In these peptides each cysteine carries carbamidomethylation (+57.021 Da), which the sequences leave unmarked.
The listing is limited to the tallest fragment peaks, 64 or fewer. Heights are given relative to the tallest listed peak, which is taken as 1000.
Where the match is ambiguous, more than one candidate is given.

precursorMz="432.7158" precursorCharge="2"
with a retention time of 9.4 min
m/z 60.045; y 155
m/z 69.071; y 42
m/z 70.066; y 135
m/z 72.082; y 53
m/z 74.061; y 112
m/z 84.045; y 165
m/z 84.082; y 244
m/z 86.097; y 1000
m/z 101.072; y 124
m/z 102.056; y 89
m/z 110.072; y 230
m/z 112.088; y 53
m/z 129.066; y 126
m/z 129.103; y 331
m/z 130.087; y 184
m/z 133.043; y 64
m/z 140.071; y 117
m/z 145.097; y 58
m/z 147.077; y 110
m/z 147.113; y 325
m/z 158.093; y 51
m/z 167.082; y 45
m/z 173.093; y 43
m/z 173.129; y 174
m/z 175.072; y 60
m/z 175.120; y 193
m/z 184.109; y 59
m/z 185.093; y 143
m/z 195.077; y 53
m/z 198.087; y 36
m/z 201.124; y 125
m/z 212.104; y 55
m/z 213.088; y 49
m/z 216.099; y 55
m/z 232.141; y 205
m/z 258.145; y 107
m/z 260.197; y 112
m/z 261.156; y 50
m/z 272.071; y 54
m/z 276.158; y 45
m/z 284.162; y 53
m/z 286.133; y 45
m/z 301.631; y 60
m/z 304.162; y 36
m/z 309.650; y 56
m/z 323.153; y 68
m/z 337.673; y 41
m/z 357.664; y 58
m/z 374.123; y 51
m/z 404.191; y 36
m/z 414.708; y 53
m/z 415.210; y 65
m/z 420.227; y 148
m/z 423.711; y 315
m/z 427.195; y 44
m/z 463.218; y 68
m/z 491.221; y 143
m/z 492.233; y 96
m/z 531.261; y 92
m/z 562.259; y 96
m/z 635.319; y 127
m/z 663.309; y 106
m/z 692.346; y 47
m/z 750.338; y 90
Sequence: QTSQCLK
Conf.: firm
Other contenders: none close
Modifications: only the fixed ones | Elemental formula: C34H61N11O13S | Precursor mass error: -0.1 ppm | Cleavages seen: 4 of 6 | Organism: Homo sapiens | Measured neutral mass: 863.417 Da | Residues the ladder does not order: Q1-T2, S3-Q4
What each peak is: 86.097 Imm-L/I | 129.103 y(1)-H2O | 147.113 y(1) | 423.711 precursor-H2O++ | 84.082 Imm-K-NH3 | 130.087 y(1)-NH3 | 84.045 Imm-Q-NH3 | 60.045 Imm-S | 420.227 y(3) | 635.319 y(5) | 101.072 a(1) | 74.061 Imm-T | 260.197 y(2) | 531.261 y(4)-NH3 | 133.043 Imm-C(cam) | 309.650 y(5)-NH3++ | 212.104 b(2)-H2O | 213.088 b(2)-NH3 | 427.195 b(4)-H2O

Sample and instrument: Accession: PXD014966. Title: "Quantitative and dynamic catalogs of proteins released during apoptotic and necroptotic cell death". Derived from Homo sapiens. The study maps proteins released by human myeloid cells undergoing TNF-induced apoptosis or necroptosis using label-free proteomics in time-course experiments. These runs are total proteomes of cells treated with vehicle, a caspase inhibitor, or TNF plus a SMAC mimetic for 1 to 7 hours. Conditions of this sample: time: 1 h; method: label-free. The sample was digested using trypsin. Method used for fragmentation: HCD.